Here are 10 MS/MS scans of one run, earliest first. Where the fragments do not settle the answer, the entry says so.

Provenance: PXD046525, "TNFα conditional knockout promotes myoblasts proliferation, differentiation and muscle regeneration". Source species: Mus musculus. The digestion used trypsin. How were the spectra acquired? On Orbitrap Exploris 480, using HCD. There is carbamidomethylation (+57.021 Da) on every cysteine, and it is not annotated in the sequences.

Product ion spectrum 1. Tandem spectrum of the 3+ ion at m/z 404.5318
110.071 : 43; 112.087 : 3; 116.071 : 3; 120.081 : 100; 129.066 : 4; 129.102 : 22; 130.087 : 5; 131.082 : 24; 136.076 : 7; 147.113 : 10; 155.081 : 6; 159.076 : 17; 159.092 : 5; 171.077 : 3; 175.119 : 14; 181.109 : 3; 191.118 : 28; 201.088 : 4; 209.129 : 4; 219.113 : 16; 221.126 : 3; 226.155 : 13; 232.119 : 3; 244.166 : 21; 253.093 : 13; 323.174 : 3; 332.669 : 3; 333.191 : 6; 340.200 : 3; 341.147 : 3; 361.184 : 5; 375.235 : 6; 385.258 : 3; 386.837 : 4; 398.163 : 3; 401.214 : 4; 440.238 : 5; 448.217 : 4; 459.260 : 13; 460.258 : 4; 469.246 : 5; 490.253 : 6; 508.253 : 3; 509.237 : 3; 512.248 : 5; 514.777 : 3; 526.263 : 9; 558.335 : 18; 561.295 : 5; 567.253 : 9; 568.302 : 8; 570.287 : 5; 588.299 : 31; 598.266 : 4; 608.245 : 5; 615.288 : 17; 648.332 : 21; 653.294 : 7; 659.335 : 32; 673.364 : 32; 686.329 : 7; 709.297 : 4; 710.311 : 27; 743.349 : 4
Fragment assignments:
mz,ion
147.113,y1
333.191,y2
615.288,y5
686.329,y6
743.349,y7
226.155,b2
340.200,b3
469.246,b4
526.263,b5
129.102,y1-H2O
130.087,y1-NH3
598.266,y5-NH3
209.129,b2-NH3
323.174,b3-NH3
508.253,b5-H2O
509.237,b5-NH3
159.092,immonium W
Sequence: KPNEGAD(-18.01)GQWK
Match probability: 0.40

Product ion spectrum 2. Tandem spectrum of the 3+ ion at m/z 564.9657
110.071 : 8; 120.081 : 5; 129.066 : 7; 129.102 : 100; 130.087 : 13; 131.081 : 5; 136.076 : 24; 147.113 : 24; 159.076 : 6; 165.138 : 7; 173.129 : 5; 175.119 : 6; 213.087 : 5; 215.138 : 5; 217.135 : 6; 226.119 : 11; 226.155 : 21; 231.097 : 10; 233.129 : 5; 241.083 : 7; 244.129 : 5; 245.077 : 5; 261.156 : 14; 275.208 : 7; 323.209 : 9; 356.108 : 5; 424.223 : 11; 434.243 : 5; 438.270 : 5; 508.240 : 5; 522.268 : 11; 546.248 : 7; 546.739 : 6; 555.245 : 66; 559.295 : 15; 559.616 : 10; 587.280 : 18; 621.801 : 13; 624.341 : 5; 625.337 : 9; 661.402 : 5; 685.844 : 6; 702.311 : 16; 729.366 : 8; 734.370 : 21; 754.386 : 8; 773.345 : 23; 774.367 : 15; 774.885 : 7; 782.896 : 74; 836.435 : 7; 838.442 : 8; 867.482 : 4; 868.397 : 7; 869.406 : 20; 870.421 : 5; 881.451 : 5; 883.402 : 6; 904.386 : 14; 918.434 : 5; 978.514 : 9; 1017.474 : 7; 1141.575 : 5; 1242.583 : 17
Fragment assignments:
mz,ion
147.113,y1
261.156,y2
131.081,y2^2
424.223,y3
587.280,y4
702.311,y5
773.345,y6
904.386,y7
1017.474,y8
1242.583,y10
621.801,y10^2
685.844,y11^2
734.370,y12^2
782.896,y13^2
522.268,y13^3
226.155,b2
323.209,b3
129.102,y1-H2O
130.087,y1-NH3
244.129,y2-NH3
559.295,precursor-NH3^3
226.119,internal-PQ
661.402,internal-PPKPQL
136.076,immonium Y
Sequence: KPPKPQLMAN(+0.98)YYNK
Match probability: 0.99
Mods: deamidation on N10; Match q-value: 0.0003; Species: Mus musculus

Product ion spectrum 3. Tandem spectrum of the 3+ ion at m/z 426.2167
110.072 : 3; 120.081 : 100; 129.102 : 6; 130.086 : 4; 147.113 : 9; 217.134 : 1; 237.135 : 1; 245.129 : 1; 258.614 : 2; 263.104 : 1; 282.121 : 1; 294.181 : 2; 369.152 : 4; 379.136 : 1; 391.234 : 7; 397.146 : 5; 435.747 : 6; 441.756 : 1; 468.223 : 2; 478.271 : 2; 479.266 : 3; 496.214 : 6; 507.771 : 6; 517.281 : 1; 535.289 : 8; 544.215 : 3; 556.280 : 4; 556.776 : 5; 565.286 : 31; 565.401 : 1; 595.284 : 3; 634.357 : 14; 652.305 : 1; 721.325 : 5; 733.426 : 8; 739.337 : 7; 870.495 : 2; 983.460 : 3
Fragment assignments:
mz,ion
147.113,y1
294.181,y2
391.234,y3
478.271,y4
535.289,y5
634.357,y6
733.426,y7
435.747,y8^2
479.266,y9^2
507.771,y10^2
565.286,y11^2
263.104,b2
544.215,b5
983.460,b10
129.102,y1-H2O
130.086,y1-NH3
517.281,y5-H2O
556.280,y11-H2O^2
556.776,y11-NH3^2
217.134,internal-PF-CO
237.135,internal-HV
245.129,internal-PF
282.121,internal-GSH
397.146,internal-N(+0.98)GSH
110.072,immonium H
120.081,immonium F
Sequence: FN(+0.98)GSHVVGSPFK
Match probability: 0.99
Mods: deamidation on N2; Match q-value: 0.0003; Species: Mus musculus

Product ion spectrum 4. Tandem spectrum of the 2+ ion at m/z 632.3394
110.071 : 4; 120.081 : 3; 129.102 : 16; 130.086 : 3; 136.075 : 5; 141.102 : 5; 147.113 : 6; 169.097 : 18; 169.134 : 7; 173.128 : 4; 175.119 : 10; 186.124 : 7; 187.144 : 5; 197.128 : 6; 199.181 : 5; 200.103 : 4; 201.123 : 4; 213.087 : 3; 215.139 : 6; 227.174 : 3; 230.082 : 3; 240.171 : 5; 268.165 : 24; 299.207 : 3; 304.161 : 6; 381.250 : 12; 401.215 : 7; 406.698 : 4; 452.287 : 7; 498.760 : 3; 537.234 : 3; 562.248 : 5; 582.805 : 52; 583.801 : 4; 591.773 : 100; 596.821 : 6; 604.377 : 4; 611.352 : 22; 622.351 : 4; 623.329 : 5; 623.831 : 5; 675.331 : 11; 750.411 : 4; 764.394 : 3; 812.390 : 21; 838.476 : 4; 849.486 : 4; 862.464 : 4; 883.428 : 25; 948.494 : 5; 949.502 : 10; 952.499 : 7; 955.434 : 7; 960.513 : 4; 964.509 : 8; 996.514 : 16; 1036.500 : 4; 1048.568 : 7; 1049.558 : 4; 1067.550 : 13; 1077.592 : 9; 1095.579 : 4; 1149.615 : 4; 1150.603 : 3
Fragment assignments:
mz,ion
175.119,y1
304.161,y2
401.215,y3
611.352,y5
838.476,y7
1067.550,y9
582.805,y10^2
197.128,b2
960.513,b9
169.134,a2
623.329,precursor-H2O^2
623.831,precursor-NH3^2
Sequence: VPNN(+0.98)NLPIPER
Match probability: 0.60
Close rivals: VPN(+0.98)NNLPIPER, 0.35
Positional isomers that this scan does not fully resolve.
Species: Mus musculus

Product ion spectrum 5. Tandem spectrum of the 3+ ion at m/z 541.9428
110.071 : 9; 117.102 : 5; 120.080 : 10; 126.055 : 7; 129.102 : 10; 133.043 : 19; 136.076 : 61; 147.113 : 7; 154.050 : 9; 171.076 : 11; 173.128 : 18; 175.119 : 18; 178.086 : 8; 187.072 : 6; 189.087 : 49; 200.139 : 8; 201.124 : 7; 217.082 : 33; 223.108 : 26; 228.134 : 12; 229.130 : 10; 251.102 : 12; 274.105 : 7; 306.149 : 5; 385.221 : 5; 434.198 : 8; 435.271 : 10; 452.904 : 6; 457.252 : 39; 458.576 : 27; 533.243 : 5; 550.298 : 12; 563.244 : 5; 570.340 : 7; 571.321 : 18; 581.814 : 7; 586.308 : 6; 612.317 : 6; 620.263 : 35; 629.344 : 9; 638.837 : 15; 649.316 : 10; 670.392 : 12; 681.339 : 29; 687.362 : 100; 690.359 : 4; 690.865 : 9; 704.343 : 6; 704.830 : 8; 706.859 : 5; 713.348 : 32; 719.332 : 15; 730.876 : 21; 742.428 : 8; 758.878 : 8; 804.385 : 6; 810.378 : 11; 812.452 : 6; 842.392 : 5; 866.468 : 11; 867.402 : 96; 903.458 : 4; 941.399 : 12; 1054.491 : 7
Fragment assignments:
mz,ion
175.119,y1
457.252,y4
229.130,y4^2
570.340,y5
581.814,y10^2
638.837,y11^2
687.362,y12^2
458.576,y12^3
730.876,y13^2
251.102,b2
563.244,b5
941.399,b8
1054.491,b9
223.108,a2
136.076,immonium Y
Sequence: YSPNTQVEILPQGR plus a sodium ion in place of a proton (+21.982 Da), site not determined
Match probability: 0.90
Species: Mus musculus

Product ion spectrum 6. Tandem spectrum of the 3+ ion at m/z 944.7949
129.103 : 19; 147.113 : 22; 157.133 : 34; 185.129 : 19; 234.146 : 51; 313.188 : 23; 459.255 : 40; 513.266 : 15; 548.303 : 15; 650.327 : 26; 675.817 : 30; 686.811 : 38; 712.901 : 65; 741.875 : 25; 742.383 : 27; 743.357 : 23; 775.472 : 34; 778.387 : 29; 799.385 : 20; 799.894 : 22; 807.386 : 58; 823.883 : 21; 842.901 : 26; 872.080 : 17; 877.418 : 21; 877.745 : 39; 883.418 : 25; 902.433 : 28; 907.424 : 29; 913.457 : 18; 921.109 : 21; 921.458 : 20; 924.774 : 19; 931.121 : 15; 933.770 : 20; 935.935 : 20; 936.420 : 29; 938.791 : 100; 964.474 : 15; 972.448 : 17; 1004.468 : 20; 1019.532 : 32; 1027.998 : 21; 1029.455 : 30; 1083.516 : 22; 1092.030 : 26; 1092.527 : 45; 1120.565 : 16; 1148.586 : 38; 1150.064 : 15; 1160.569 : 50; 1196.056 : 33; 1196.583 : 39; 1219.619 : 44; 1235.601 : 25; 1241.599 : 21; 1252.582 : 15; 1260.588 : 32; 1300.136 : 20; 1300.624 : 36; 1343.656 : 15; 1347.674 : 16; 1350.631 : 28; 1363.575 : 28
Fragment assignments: -
Sequence: no confident match

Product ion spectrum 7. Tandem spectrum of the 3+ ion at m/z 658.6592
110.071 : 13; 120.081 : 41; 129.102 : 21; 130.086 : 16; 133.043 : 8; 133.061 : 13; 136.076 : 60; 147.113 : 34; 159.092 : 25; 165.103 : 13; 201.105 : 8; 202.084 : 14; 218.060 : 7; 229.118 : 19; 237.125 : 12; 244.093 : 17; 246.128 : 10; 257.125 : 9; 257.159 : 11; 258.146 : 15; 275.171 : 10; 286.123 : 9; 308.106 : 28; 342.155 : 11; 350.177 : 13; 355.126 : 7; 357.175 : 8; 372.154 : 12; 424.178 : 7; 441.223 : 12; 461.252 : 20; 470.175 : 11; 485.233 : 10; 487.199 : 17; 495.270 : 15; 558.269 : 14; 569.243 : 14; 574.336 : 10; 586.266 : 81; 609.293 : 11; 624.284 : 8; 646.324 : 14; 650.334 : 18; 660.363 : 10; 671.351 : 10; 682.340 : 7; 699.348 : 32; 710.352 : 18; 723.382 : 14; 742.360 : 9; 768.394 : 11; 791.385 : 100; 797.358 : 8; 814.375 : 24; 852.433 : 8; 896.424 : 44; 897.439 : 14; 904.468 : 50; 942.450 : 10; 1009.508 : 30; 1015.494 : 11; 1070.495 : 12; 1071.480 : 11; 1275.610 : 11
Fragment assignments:
mz,ion
147.113,y1
275.171,y2
461.252,y3
574.336,y4
791.385,y6
904.468,y7
1275.610,y10
286.123,b3
487.199,b5
586.266,b6
699.348,b7
814.375,b8
1070.495,b10
129.102,y1-H2O
130.086,y1-NH3
257.159,y2-H2O
258.146,y2-NH3
1015.494,y8-NH3
470.175,b5-NH3
569.243,b6-NH3
797.358,b8-NH3
201.105,a2
558.269,a6
671.351,a7
202.084,internal-SN
218.060,internal-GC
229.118,internal-LD
244.093,internal-DQ
257.125,internal-QQ
357.175,internal-LDQ
372.154,internal-DQQ
485.233,internal-LDQQ
133.043,immonium C(cam)
159.092,immonium W
Sequence: PMGSNVLDQQLGCLWQK
Match probability: 0.99
Mods: only the fixed ones; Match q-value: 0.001; Species: Mus musculus

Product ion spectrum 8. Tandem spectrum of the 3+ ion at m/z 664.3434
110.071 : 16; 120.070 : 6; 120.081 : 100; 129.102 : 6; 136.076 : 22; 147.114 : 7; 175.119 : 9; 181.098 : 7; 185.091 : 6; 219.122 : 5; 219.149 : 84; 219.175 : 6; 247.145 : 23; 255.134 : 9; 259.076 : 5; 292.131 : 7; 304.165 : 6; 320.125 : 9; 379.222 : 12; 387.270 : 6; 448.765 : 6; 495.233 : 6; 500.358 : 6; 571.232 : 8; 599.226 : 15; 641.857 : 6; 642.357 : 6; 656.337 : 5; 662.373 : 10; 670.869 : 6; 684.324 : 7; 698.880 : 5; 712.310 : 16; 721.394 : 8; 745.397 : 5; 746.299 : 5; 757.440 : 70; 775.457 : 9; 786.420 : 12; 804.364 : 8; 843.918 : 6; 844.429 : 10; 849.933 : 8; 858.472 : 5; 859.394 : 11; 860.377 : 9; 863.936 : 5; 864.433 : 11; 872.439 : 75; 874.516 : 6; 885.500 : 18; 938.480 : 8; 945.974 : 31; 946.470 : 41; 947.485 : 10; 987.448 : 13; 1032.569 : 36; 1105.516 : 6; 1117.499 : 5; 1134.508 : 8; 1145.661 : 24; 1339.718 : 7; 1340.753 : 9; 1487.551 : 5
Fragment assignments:
mz,ion
175.119,y1
387.270,y3
500.358,y4
757.440,y6
379.222,y6^2
885.500,y7
1032.569,y8
1145.661,y9
641.857,y10^2
1339.718,y11
786.420,y13^2
843.918,y14^2
872.439,y15^2
945.974,y16^2
247.145,b2
304.165,b3
1105.516,b10
863.936,y15-NH3^2
219.149,a2
320.125,internal-FGD
110.071,immonium H
120.081,immonium F
642.357,y10^2 13C
864.433,y15-NH3^2 13C
946.470,y16^2 13C
Sequence: VFGDMTGHLFQPCLVLR via the M+1 peak
Match probability: 0.99
Mods: only the fixed ones; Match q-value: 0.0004; Species: Mus musculus

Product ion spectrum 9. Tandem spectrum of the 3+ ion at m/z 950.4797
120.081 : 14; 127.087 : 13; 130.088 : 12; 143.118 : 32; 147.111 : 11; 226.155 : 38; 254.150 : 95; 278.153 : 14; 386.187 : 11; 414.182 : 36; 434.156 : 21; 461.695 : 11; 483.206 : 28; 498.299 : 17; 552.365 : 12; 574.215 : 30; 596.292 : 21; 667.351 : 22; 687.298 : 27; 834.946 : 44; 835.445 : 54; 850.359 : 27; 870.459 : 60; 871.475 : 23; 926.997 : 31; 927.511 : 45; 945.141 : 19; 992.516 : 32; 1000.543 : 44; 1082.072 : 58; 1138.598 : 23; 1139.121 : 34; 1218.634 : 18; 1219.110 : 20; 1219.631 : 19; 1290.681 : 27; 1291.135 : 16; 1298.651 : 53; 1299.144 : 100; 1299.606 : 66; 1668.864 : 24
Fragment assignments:
mz,ion
147.111,y1
278.153,y2
667.351,y5
992.516,y8
1668.864,y15
834.946,y15^2
870.459,y16^2
926.997,y17^2
1000.543,y18^2
1082.072,y19^2
1138.598,y20^2
1218.634,y21^2
1298.651,y22^2
254.150,b2
414.182,b3
574.215,b4
687.298,b5
850.359,b6
130.088,y1-NH3
226.155,a2
386.187,a3
434.156,internal-CCL
120.081,immonium F
835.445,y15^2 13C
1299.144,y22^2 13C
Sequence: (+26.02)-VQCCLYFIAPSGHGLKPLDIEFMK
Match probability: 0.85
Mods: an acetaldehyde adduct on the N-terminus; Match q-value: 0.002; Species: Mus musculus

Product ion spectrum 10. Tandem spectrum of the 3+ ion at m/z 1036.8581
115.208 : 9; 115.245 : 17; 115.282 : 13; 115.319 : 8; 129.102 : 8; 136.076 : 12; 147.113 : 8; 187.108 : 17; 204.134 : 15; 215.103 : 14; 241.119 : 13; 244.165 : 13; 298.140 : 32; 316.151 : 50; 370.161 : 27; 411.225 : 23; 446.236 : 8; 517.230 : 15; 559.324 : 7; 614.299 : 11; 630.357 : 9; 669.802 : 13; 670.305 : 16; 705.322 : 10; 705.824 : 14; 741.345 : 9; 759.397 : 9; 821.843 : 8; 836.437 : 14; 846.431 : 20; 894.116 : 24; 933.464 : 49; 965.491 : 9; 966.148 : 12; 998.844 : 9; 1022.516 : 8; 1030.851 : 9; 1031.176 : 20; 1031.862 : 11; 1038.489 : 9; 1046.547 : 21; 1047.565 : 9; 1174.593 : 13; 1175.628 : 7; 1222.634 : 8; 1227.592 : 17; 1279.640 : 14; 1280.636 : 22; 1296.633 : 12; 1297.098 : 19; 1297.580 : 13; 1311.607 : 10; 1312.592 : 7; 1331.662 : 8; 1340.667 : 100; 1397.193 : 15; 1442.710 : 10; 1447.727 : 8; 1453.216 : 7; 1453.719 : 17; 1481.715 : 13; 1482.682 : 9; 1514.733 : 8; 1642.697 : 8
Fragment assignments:
mz,ion
147.113,y1
204.134,y2
1227.592,y11
614.299,y11^2
1340.667,y24^2
1397.193,y25^2
1447.727,y26^2
965.491,y26^3
215.103,b2
316.151,b3
1280.636,b23^2
1453.216,b26^2
1481.715,b27^2
129.102,y1-H2O
1311.607,y12-NH3
1331.662,y24-H2O^2
298.140,b3-H2O
411.225,b4-H2O
187.108,a2
1030.851,precursor-H2O^3
1031.176,precursor-NH3^3
1453.719,b26^2 13C
Sequence: DVTLPLEAERPLVTDMTPSLETEMTLGK + a sodium ion in place of a proton (+21.982 Da) (site open)
Match probability: 0.40